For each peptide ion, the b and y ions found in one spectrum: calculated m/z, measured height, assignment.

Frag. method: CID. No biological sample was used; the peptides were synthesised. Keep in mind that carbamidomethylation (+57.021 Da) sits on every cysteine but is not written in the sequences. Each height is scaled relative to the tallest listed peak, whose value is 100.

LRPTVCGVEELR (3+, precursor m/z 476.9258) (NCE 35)
BEGIN PEAKS
175.119 ... 15 y1
184.126 ... 1 b3(2+)
209.126 ... 1 y3(2+)
270.192 ... 15 b2
273.648 ... 4 y4(2+)
284.184 ... 6 b5(2+)
288.203 ... 8 y2
323.182 ... 9 y5(2+)
351.693 ... 9 y6(2+)
364.200 ... 44 b6(2+)
367.245 ... 1 b3
392.710 ... 12 b7(2+)
417.246 ... 17 y3
431.708 ... 39 y7(2+)
442.245 ... 100 b8(2+)
468.293 ... 43 b4
481.242 ... 3 y8(2+)
506.766 ... 18 b9(2+)
546.288 ... 68 y4
567.361 ... 18 b5
571.287 ... 9 b10(2+)
580.292 ... 17 y10(2+)
627.829 ... 10 b11(2+)
645.357 ... 8 y5
658.343 ... 98 y11(2+)
702.378 ... 40 y6
727.392 ... 11 b6
784.413 ... 10 b7
862.409 ... 5 y7
883.482 ... 2 b8
1012.524 ... 1 b9
END PEAKS

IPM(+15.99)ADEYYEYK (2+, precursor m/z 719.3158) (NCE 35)
BEGIN PEAKS
211.144 ... 1 b2
310.176 ... 6 y2
358.180 ... 1 b3
383.176 ... 1 y5(2+)
429.217 ... 1 b4
439.219 ... 1 y3
505.211 ... 1 y7(2+)
544.244 ... 2 b5
602.282 ... 2 y4
614.247 ... 5 y9(2+)
662.774 ... 100 y10(2+)
673.286 ... 1 b6
765.345 ... 3 y5
836.349 ... 1 b7
894.388 ... 4 y6
999.413 ... 1 b8
1009.415 ... 4 y7
1080.452 ... 7 y8
1128.455 ... 6 b9
1227.487 ... 6 y9
1291.519 ... 1 b10
1324.540 ... 1 y10
END PEAKS

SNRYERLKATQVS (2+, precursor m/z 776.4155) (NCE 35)
BEGIN PEAKS
317.182 ... 1 y6(2+)
333.177 ... 1 y3
358.183 ... 11 b3
403.699 ... 3 b6(2+)
434.225 ... 2 y4
451.775 ... 1 y8(2+)
460.241 ... 2 b7(2+)
505.262 ... 1 y5
521.247 ... 6 b4
524.288 ... 21 b8(2+)
559.807 ... 7 b9(2+)
597.828 ... 1 y10(2+)
610.331 ... 7 b10(2+)
633.357 ... 11 y6
650.289 ... 38 b5
674.360 ... 49 b11(2+)
675.878 ... 13 y11(2+)
723.894 ... 100 b12(2+)
732.900 ... 46 y12(2+)
746.441 ... 21 y7
806.390 ... 9 b6
902.542 ... 58 y8
919.474 ... 10 b7
1031.584 ... 12 y9
1047.569 ... 3 b8
1118.607 ... 1 b9
1194.648 ... 25 y10
1219.654 ... 1 b10
END PEAKS